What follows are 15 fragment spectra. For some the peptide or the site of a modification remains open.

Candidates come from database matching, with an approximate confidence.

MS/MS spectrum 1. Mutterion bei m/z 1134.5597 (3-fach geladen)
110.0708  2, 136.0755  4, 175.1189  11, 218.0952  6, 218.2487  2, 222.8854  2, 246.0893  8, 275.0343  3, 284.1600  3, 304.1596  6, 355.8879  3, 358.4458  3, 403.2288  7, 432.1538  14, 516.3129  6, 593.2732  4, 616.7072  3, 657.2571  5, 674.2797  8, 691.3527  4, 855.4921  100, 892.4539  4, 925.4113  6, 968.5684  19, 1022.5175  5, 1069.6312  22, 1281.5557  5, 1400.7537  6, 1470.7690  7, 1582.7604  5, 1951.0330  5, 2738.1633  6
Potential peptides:
* NMGEIEPTFYVTLYGTNADSQTLPLEIVER via the M+1 peak - 90%
Backbone bonds with an ion: 11 of 29
Peaks accounted for: 136.0755 imm Y, 175.1189 y1, 218.0952 a2, 246.0893 b2, 304.1596 y2, 403.2288 y3, 432.1538 b4, 516.3129 y4, 657.2571 b6-NH3, 674.2797 b6, 855.4921 y7, 968.5684 y8, 1069.6312 y9, 1470.7690 y13

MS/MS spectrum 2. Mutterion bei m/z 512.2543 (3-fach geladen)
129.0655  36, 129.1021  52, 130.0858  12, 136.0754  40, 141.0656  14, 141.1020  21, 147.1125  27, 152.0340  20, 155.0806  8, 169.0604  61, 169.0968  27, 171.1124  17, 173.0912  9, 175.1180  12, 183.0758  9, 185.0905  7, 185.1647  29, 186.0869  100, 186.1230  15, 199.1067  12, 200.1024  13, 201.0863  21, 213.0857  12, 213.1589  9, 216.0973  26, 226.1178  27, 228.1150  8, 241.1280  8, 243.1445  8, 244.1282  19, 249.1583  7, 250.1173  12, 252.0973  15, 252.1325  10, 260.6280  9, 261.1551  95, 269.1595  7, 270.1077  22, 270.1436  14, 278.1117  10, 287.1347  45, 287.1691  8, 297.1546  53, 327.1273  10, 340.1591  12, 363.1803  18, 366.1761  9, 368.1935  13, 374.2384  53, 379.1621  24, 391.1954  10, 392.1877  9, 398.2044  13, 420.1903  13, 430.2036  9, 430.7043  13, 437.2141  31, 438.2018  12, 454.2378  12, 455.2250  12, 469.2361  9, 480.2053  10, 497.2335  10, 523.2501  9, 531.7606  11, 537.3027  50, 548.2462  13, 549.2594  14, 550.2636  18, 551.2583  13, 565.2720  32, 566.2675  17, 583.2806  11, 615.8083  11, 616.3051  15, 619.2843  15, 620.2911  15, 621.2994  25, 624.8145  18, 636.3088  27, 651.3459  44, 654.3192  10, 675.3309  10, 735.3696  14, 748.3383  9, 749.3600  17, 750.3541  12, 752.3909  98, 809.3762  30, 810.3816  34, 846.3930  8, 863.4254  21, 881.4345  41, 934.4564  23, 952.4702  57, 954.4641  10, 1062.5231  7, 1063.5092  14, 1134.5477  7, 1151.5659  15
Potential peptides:
* GQTPAQAETNYLNK - 99%
Backbone bonds with an ion: 12 of 13
Peaks accounted for: 129.1021 y1-H2O, 130.0858 y1-NH3, 136.0754 imm Y, 141.1020 int. PA-CO, 147.1125 y1, 169.0604 b2-NH3, 169.0968 int. PA, 171.1124 int. TP-CO, 173.0912 int. AE-CO, 183.0758 int. AE-H2O, 186.0869 b2, 199.1067 int. TP, 200.1024 int. AQ, 201.0863 int. AE, 216.0973 int. TN, 243.1445 y2-H2O, 244.1282 y2-NH3, 250.1173 int. NY-CO, 252.1325 int. TPA-H2O, 261.1551 y2, 270.1077 b3-NH3, 270.1436 int. TPA, 278.1117 int. NY, 287.1347 b3, 297.1546 int. PAQ, 366.1761 b4-H2O, 368.1935 int. PAQA, 374.2384 y3, 379.1621 int. TNY, 391.1954 int. NYL, 398.2044 int. QTPA, 437.2141 b5-H2O, 438.2018 b5-NH3, 455.2250 b5, 497.2335 int. PAQAE, 531.7606 y9-H2O++, 537.3027 y4, 565.2720 b6-H2O, 583.2806 b6, 615.8083 y11-H2O++, 616.3051 y11-NH3++, 624.8145 y11++, 636.3088 b7-H2O, 651.3459 y5, 654.3192 b7, 675.3309 y12++, 735.3696 y6-NH3, 752.3909 y6, 863.4254 y7-H2O, 881.4345 y7, 934.4564 y8-H2O, 952.4702 y8, 1062.5231 y9-H2O, 1063.5092 y9-NH3, 1134.5477 y10-NH3, 1151.5659 y10

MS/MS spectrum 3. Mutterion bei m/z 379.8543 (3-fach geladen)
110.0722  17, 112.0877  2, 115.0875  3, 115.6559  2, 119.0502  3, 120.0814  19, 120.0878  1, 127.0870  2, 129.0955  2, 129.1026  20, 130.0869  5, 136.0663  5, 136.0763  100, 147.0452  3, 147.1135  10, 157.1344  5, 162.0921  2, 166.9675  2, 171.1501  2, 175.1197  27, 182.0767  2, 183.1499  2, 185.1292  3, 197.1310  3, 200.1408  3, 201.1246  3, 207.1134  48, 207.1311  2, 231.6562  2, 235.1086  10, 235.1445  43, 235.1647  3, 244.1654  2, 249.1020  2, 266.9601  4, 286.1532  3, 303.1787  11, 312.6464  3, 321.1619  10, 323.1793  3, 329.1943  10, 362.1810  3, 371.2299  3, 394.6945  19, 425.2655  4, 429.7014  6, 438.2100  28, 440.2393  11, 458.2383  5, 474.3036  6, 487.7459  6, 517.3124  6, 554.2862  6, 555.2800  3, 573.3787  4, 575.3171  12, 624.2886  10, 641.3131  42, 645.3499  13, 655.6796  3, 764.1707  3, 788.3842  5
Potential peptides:
* YVSFSNHQR - 99%
Backbone bonds with an ion: 8 of 8
Peaks accounted for: 110.0722 imm H, 112.0877 imm R-NH3, 120.0814 imm F, 136.0763 imm Y, 175.1197 y1, 207.1134 int. SF-CO, 235.1086 int. SF, 235.1445 a2, 286.1532 y2-NH3, 303.1787 y2, 312.6464 y5-NH3++, 321.1619 y5++, 394.6945 y6++, 429.7014 y7-NH3++, 438.2100 y7++, 440.2393 y3, 487.7459 y8++, 554.2862 y4, 624.2886 y5-NH3, 641.3131 y5, 788.3842 y6

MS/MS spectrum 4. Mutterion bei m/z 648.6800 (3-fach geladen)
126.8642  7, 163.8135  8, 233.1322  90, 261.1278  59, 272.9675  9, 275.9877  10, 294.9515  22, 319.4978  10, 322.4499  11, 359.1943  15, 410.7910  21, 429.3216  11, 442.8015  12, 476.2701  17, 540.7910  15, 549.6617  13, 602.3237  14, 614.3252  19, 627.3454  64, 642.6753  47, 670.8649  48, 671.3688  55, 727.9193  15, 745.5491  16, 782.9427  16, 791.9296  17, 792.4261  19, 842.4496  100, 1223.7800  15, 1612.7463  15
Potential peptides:
* M[+15.9949]LTELLFELHVAATPDK - 99%
Backbone bonds with an ion: 8 of 16
Peaks accounted for: 233.1322 a2, 261.1278 b2, 359.1943 y3, 476.2701 y9++, 540.7910 y10++, 602.3237 y6, 614.3252 y11++, 627.3454 p-CH4SO+++, 642.6753 p-H2O+++, 670.8649 y12++, 671.3688 y12++ iso1, 791.9296 y14++, 792.4261 y14++ iso1, 842.4496 y15++

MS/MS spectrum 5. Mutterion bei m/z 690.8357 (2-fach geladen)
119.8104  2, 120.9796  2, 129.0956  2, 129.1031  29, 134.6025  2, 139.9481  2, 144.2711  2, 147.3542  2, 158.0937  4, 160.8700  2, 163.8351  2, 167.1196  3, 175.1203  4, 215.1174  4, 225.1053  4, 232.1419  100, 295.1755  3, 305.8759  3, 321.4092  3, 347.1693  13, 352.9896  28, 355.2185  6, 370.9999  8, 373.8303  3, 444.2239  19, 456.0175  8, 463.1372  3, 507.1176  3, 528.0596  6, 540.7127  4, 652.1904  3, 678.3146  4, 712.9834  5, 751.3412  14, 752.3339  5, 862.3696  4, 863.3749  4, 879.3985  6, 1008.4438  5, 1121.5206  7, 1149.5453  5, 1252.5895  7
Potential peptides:
* KMLEQGYSPN[+0.9840]GR - 99%
Backbone bonds with an ion: 8 of 11
Peaks accounted for: 158.0937 y1-NH3, 175.1203 y1, 215.1174 y2-NH3, 232.1419 y2, 347.1693 y3, 355.2185 b3-H2O, 444.2239 y4, 751.3412 y7, 862.3696 y8-NH3, 863.3749 y8-NH3 iso1, 879.3985 y8, 1008.4438 y9, 1121.5206 y10

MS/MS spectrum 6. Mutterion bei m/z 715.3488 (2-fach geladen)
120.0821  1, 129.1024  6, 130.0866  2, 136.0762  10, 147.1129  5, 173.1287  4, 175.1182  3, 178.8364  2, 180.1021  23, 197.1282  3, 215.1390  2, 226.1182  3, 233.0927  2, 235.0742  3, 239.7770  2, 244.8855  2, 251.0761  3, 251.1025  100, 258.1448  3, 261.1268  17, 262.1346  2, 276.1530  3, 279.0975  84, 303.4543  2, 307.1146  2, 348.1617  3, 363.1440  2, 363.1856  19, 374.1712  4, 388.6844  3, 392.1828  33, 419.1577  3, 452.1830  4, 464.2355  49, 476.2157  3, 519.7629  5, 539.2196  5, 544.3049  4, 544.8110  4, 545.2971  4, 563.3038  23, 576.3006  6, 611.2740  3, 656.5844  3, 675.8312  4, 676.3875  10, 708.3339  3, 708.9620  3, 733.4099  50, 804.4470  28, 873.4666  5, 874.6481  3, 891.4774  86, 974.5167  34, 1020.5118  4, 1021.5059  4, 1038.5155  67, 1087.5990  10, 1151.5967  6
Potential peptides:
* DYIM[+15.9949]SAGLVTSEK - 99%
Backbone bonds with an ion: 11 of 12
Peaks accounted for: 129.1024 y1-H2O, 130.0866 y1-NH3, 136.0762 imm Y, 147.1129 y1, 235.0742 int. M[+15.9949]S, 251.1025 a2, 258.1448 y2-H2O, 261.1268 int. IM[+15.9949], 276.1530 y2, 279.0975 b2, 348.1617 int. IM[+15.9949]S, 363.1856 y3, 374.1712 b3-H2O, 392.1828 b3, 464.2355 y4, 519.7629 y10++, 539.2196 b4, 544.3049 y11-CH4SO++, 544.8110 y11-CH4SO++ iso1, 545.2971 y5-H2O, 563.3038 y5, 576.3006 y11++, 676.3875 y6, 733.4099 y7, 804.4470 y8, 873.4666 y9-H2O, 891.4774 y9, 974.5167 y10-CH4SO, 1020.5118 y10-H2O, 1038.5155 y10, 1087.5990 y11-CH4SO, 1151.5967 y11

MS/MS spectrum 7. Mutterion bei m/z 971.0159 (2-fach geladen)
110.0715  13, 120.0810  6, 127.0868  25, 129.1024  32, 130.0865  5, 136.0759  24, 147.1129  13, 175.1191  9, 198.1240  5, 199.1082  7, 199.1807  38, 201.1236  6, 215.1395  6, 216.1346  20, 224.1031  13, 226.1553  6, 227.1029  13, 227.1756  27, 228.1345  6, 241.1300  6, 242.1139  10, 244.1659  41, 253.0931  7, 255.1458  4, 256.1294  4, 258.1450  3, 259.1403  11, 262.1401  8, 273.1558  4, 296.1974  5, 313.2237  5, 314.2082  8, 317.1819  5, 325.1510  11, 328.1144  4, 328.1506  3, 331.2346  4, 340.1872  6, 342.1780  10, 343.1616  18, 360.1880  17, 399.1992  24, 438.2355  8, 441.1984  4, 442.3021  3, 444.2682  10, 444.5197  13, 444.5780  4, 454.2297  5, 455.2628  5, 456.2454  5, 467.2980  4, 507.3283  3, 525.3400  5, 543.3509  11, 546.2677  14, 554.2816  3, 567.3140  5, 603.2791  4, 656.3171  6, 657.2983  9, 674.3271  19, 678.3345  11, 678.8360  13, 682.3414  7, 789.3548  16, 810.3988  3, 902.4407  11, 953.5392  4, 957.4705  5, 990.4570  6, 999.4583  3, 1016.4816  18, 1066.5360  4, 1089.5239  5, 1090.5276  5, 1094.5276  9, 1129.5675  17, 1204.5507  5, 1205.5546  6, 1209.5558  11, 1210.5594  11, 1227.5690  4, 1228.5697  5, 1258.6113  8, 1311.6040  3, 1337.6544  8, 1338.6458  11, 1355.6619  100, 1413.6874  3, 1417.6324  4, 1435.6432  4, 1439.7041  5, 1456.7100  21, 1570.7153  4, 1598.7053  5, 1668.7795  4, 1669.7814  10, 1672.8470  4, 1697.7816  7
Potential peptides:
* LLSK[+43.0058]TPELNLDQFHDK - 80%
* [+43.0058]-LLSKTPELNLDQFHDK - 15%
Too few site-determining ions to place the modification firmly.
Peaks accounted for for the leading candidate: 110.0715 imm H, 120.0810 imm F, 129.1024 y1-H2O, 130.0865 y1-NH3, 147.1129 y1, 199.1082 int. TP, 199.1807 a2, 201.1236 int. LS, 227.1029 int. PE, 227.1756 b2, 228.1345 int. LN, 241.1300 int. SK[+43.0058]-H2O, 253.0931 int. HD, 255.1458 int. K[+43.0058]T-H2O, 259.1403 int. SK[+43.0058], 262.1401 y2, 273.1558 int. K[+43.0058]T, 296.1974 b3-H2O, 314.2082 b3, 328.1506 int. TPE, 340.1872 int. PEL, 342.1780 int. SK[+43.0058]T-H2O, 343.1616 int. NLD, 360.1880 int. SK[+43.0058]T, 399.1992 y3, 454.2297 int. PELN, 456.2454 int. LNLD, 467.2980 b4-H2O, 546.2677 y4, 567.3140 int. PELNL, 656.3171 y5-H2O, 657.2983 y5-NH3, 674.3271 y5, 678.3345 y11++, 678.8360 y11++ iso1, 682.3414 int. PELNLD, 789.3548 y6, 902.4407 y7, 999.4583 y8-NH3, 1016.4816 y8, 1129.5675 y9, 1258.6113 y10, 1337.6544 y11-H2O, 1338.6458 y11-NH3, 1355.6619 y11, 1456.7100 y12

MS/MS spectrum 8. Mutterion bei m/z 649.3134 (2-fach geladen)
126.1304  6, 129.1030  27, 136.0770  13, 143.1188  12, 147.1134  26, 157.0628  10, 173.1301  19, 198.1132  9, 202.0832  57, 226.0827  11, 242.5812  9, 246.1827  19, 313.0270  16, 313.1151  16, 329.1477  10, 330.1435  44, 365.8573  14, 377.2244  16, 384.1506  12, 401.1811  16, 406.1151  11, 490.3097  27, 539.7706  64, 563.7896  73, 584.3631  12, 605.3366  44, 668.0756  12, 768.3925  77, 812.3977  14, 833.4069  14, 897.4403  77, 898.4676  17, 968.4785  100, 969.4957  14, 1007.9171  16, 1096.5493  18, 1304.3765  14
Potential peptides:
* SNQAEYDLMVK - 99%
Backbone bonds with an ion: 9 of 10
Peaks accounted for: 129.1030 y1-H2O, 136.0770 imm Y, 147.1134 y1, 202.0832 b2, 246.1827 y2, 313.1151 b3-NH3, 329.1477 int. QAE, 330.1435 b3, 377.2244 y3, 384.1506 b4-NH3, 401.1811 b4, 490.3097 y4, 539.7706 y9-H2O++, 605.3366 y5, 768.3925 y6, 897.4403 y7, 968.4785 y8, 1096.5493 y9

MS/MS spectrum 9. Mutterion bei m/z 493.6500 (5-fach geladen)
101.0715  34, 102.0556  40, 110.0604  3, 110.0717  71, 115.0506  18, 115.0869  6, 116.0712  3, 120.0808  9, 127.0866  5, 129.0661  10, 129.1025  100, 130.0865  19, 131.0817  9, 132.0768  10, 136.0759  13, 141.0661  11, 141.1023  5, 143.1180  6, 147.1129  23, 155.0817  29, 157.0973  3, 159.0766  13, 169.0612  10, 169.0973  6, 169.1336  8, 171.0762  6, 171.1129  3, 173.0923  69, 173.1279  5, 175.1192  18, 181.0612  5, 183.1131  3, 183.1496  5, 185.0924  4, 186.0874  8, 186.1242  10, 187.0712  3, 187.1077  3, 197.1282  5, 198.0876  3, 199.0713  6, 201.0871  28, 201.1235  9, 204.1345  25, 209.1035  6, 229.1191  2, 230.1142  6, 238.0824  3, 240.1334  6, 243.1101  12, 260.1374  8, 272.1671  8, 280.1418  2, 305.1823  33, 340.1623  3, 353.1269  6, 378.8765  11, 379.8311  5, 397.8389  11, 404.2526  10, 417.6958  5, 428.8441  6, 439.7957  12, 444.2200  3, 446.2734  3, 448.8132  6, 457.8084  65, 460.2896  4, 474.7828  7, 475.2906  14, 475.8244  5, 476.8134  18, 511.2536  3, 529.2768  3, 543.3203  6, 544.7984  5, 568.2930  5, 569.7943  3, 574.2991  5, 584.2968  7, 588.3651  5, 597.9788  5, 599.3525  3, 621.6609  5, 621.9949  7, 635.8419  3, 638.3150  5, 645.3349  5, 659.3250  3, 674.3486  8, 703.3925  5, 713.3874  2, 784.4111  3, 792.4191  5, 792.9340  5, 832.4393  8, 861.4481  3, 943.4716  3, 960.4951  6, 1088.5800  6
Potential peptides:
* AEGGQSAAAHSAHTVKQEDIAVTGK via the M+1 peak - 90%
Backbone bonds with an ion: 18 of 24
Peaks accounted for: 101.0715 imm Q, 102.0556 imm E, 110.0717 imm H, 129.1025 y1-H2O, 130.0865 y1-NH3, 147.1129 y1, 173.0923 a2, 186.1242 y2-H2O, 187.1077 y2-NH3, 201.0871 b2, 204.1345 y2, 230.1142 a3, 243.1101 int. GGQ, 305.1823 y3, 404.2526 y4, 475.2906 y5, 544.7984 y10++, 574.2991 y16+++, 588.3651 y6, 597.9788 y17+++, 621.6609 y18+++, 621.9949 y18+++ iso1, 635.8419 y12-H2O++, 645.3349 y19+++, 674.3486 y20+++, 703.3925 y7, 713.3874 y13++, 792.4191 y15++, 832.4393 y8, 943.4716 y9-NH3, 960.4951 y9, 1088.5800 y10

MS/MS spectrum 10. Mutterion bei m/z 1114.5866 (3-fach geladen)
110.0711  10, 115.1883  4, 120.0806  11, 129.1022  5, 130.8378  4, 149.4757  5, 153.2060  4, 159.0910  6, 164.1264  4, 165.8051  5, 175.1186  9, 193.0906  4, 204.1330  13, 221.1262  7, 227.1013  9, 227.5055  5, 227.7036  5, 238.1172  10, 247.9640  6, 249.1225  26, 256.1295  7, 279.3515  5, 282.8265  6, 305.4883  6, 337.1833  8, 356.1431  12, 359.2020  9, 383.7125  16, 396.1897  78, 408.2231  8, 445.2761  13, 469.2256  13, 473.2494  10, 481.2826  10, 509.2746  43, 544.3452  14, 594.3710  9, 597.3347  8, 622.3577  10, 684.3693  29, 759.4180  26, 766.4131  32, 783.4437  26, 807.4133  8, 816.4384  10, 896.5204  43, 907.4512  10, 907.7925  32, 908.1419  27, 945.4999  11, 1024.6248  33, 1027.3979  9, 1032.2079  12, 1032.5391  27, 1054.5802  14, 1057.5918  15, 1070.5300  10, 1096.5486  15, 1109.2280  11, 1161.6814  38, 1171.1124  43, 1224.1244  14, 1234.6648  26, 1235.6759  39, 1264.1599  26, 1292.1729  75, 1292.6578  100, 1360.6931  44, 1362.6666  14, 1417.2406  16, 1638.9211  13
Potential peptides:
* TFFIIHGWTMSGIFENWLHKLVSALHTR - 90%
Backbone bonds with an ion: 13 of 27
Peaks accounted for: 110.0711 imm H, 120.0806 imm F, 159.0910 imm W, 175.1186 y1, 221.1262 a2, 249.1225 b2, 383.7125 y7-NH3++, 396.1897 b3, 481.2826 a4, 509.2746 b4, 622.3577 b5, 684.3693 y6, 759.4180 b6, 766.4131 y7-NH3, 783.4437 y7, 816.4384 b7, 896.5204 y8, 1024.6248 y9, 1054.5802 y18++, 1161.6814 y10, 1292.1729 y22++, 1360.6931 y23++, 1417.2406 y24++

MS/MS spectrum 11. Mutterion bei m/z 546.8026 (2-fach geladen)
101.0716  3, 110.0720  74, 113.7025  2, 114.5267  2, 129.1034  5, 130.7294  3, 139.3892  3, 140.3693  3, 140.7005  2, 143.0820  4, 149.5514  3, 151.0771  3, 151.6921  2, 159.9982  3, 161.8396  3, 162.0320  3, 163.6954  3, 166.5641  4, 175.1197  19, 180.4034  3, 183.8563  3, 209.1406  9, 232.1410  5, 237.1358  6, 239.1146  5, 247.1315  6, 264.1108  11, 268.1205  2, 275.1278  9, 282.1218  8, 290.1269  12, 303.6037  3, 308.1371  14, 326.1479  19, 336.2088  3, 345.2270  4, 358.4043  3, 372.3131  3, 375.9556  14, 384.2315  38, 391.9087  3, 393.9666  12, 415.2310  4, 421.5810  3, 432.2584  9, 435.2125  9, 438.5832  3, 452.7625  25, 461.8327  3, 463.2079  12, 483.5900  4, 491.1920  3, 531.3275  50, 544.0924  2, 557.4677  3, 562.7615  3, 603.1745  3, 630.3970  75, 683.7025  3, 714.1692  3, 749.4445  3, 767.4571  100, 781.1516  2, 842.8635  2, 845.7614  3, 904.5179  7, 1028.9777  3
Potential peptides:
* STHHVVSGLR - 99%
Backbone bonds with an ion: 7 of 9
Peaks accounted for: 110.0720 imm H, 175.1197 y1, 209.1406 int. HV-CO, 237.1358 int. HV, 239.1146 int. TH, 247.1315 int. HH-CO, 275.1278 int. HH, 308.1371 b3-H2O, 326.1479 b3, 345.2270 y3, 384.2315 y7++, 415.2310 y4-NH3, 432.2584 y4, 435.2125 a4, 452.7625 y8++, 463.2079 b4, 531.3275 y5, 630.3970 y6, 749.4445 y7-H2O, 767.4571 y7, 904.5179 y8

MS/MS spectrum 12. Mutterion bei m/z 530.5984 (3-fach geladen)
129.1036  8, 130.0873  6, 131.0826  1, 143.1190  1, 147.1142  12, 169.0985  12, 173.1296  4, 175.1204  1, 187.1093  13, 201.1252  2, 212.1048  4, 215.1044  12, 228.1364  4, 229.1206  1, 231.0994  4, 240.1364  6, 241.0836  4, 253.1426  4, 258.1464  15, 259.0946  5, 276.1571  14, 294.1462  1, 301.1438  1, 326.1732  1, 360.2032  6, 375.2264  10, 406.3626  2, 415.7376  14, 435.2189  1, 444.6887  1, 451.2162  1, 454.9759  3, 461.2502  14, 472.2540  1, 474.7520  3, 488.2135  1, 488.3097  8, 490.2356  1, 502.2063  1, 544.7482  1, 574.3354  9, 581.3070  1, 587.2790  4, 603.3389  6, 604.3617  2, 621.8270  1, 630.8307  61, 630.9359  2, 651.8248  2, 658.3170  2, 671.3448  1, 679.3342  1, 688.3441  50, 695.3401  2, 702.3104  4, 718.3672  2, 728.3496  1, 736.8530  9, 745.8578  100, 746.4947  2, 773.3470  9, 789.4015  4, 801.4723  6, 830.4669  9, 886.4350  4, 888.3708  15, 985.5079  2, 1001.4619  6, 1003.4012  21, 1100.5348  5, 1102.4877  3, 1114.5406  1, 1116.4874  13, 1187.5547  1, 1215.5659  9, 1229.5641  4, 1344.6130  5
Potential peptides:
* VDDTRVDADDIVEK - 99%
Backbone bonds with an ion: 11 of 13
Peaks accounted for: 129.1036 y1-H2O, 130.0873 y1-NH3, 147.1142 y1, 187.1093 a2, 201.1252 int. DI-CO, 215.1044 b2, 229.1206 int. DI, 258.1464 y2-H2O, 276.1571 y2, 294.1462 b5++, 375.2264 y3, 472.2540 int. DTRV, 488.2135 int. DDTR, 488.3097 y4, 587.2790 b5, 603.3389 y5, 621.8270 y11-H2O++, 630.8307 y11++, 679.3342 y12-H2O++, 688.3441 y12++, 718.3672 y6, 736.8530 y13-H2O++, 745.8578 y13++, 789.4015 y7, 1215.5659 b11

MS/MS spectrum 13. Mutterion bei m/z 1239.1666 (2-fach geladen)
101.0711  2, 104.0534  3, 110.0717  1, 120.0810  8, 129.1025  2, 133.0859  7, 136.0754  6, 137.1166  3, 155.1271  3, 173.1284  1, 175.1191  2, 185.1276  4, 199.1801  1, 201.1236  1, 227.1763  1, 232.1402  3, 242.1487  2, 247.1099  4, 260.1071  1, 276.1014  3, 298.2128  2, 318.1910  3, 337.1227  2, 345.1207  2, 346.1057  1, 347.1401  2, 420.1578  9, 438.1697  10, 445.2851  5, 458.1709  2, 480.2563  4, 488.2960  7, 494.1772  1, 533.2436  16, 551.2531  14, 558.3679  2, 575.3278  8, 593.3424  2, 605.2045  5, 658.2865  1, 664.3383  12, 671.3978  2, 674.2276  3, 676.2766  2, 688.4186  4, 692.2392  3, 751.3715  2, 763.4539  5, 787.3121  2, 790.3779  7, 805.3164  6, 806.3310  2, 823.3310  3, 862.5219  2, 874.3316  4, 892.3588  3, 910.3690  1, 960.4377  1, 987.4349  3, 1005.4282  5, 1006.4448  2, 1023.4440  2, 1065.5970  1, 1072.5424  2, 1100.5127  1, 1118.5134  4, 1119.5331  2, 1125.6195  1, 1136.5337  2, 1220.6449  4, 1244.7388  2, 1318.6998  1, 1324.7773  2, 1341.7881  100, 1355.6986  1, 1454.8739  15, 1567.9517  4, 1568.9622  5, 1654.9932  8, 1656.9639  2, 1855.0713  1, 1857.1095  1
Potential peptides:
* ESMQM[+15.9949]SLSLLPPTALVGLITFGR - 85%
* ESM[+15.9949]QMSLSLLPPTALVGLITFGR - 10%
Too few site-determining ions to place the modification firmly.
Backbone bonds with an ion: 12 of 22
Peaks accounted for for the leading candidate: 101.0711 imm Q, 104.0534 imm M, 120.0810 imm F, 173.1284 int. SL-CO, 175.1191 y1, 185.1276 int. AL, 199.1801 int. LL-CO, 201.1236 int. SL, 227.1763 int. LL, 232.1402 y2, 260.1071 int. MQ, 276.1014 int. QM[+15.9949], 347.1401 int. SMQ, 458.1709 b4-H2O, 480.2563 y4, 494.1772 int. SMQM[+15.9949], 575.3278 y5-H2O, 593.3424 y5, 605.2045 b5-H2O, 671.3978 y13++, 688.4186 y6-H2O, 692.2392 b6-H2O, 763.4539 y7, 805.3164 b7-H2O, 823.3310 b7, 862.5219 y8, 892.3588 b8-H2O, 910.3690 b8, 1005.4282 b9-H2O, 1023.4440 b9, 1065.5970 y20++, 1118.5134 b10-H2O, 1136.5337 b10, 1244.7388 y12, 1324.7773 y13-NH3, 1341.7881 y13, 1454.8739 y14, 1567.9517 y15, 1568.9622 y15 iso1, 1654.9932 y16

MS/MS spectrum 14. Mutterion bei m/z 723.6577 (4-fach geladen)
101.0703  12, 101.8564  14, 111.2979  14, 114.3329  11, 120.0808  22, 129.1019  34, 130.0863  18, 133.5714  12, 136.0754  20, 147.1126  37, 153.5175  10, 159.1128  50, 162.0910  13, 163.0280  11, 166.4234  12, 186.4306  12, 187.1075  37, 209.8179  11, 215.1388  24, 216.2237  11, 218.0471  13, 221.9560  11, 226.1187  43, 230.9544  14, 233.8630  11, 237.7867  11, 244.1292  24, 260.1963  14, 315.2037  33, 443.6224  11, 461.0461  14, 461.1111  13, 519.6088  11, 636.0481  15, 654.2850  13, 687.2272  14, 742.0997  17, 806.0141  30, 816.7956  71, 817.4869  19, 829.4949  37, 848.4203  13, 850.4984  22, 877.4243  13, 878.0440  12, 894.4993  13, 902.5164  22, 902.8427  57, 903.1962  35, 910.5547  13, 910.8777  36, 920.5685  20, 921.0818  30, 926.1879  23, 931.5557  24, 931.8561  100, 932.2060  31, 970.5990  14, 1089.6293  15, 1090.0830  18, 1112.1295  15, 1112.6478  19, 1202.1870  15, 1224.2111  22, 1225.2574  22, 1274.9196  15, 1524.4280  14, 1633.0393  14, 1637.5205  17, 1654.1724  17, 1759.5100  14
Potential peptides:
* VSGVTPQHM[+15.9949]VGATPFAVARLEILQLLK - 90%
Backbone bonds with an ion: 9 of 26
Peaks accounted for: 101.0703 imm Q, 120.0808 imm F, 129.1019 y1-H2O, 130.0863 y1-NH3, 147.1126 y1, 159.1128 a2, 187.1075 b2, 226.1187 b3-H2O, 244.1292 b3, 260.1963 y2, 806.0141 y14++, 816.7956 y22+++, 848.4203 b17++, 902.5164 y25+++, 902.8427 y25+++ iso1, 920.5685 y17++, 1112.1295 y20++

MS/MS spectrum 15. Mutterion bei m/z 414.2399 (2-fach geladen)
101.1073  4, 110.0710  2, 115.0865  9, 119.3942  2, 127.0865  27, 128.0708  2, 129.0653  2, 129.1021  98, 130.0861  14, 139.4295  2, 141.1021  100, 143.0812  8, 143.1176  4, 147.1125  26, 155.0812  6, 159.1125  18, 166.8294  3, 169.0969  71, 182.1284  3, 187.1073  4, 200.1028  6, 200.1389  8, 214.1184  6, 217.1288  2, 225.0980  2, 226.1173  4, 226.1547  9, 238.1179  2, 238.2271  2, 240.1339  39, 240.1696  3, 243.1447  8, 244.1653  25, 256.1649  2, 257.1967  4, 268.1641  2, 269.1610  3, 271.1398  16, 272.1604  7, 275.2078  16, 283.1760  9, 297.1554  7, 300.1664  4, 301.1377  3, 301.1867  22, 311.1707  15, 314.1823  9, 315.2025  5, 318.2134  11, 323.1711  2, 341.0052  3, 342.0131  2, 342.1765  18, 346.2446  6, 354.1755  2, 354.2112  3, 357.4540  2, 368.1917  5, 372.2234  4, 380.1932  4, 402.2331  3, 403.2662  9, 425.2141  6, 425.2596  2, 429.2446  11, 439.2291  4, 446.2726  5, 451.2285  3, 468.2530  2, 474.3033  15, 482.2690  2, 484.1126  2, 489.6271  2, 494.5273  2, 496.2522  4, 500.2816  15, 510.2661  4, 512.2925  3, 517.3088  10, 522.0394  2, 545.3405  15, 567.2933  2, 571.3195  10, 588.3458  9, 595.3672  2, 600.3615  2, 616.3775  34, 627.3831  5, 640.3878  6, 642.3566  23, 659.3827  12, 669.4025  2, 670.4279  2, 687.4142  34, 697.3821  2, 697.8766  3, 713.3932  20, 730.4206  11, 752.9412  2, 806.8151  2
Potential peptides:
* [+43.0058]-PAAAAGAKK - 75%
* PAAAAGAK[+43.0058]K - 25%
Too few site-determining ions to place the modification firmly.
Peaks accounted for for the leading candidate: 101.1073 imm K, 129.1021 y1-H2O, 130.0861 y1-NH3, 147.1125 y1, 257.1967 y2-H2O, 275.2078 y2, 346.2446 y3, 354.1755 b4, 403.2662 y4, 425.2141 b5, 474.3033 y5, 545.3405 y6, 616.3775 y7, 687.4142 y8

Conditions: The sample analysed here came from Homo sapiens. The sample was digested using trypsin. The method of fragmentation was HCD.